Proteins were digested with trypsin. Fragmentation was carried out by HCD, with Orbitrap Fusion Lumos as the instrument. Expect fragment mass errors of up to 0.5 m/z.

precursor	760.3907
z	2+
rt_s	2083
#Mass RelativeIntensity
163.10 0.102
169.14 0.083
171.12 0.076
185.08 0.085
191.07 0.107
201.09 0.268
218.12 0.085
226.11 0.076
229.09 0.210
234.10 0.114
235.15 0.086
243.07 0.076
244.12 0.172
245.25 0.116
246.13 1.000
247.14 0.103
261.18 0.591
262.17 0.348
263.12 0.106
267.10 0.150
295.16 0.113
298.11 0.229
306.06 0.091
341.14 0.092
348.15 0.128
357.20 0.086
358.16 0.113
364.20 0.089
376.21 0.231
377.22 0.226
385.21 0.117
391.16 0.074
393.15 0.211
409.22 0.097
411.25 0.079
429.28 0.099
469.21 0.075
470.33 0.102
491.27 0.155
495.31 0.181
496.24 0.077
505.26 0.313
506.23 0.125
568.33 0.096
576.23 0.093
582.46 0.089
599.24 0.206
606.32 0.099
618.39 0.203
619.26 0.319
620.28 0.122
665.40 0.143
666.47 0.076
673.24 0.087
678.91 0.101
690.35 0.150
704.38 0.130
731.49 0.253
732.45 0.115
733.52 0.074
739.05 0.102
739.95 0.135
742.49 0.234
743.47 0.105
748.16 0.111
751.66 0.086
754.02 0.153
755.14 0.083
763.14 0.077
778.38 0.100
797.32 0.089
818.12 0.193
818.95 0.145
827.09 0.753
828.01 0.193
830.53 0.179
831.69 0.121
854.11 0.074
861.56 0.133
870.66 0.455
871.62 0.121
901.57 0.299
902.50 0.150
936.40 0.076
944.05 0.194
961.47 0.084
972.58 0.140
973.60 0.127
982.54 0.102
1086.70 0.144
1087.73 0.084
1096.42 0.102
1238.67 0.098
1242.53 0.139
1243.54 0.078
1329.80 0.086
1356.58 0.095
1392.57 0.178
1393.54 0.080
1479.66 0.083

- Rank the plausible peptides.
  {"(+43.01)-FDQNAAVLIKDDK": "high"}

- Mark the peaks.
  262.17 = y2 | 377.22 = y3 | 505.26 = y4 | 618.39 = y5 | 731.49 = y6 | 830.53 = y7 | 901.57 = y8 | 972.58 = y9 | 1086.70 = y10 | 1329.80 = y12 | 665.40 = y12 2+ | 191.07 = b1 | 306.06 = b2 | 619.26 = b5 | 690.35 = b6 | 244.12 = y2-H2O | 163.10 = a1 | 751.66 = prec-H2O 2+ | 506.23 = y4 isotope | 620.28 = b5 isotope | 732.45 = y6 isotope | 831.69 = y7 isotope | 1087.73 = y10 isotope

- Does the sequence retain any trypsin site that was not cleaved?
  Missed cleavages: 1; C-terminal to K10.

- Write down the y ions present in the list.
  y2, y3, y4, y5, y6, y7, y8, y9, y10 and y12.

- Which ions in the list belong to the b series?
  b1, b2, b5 and b6.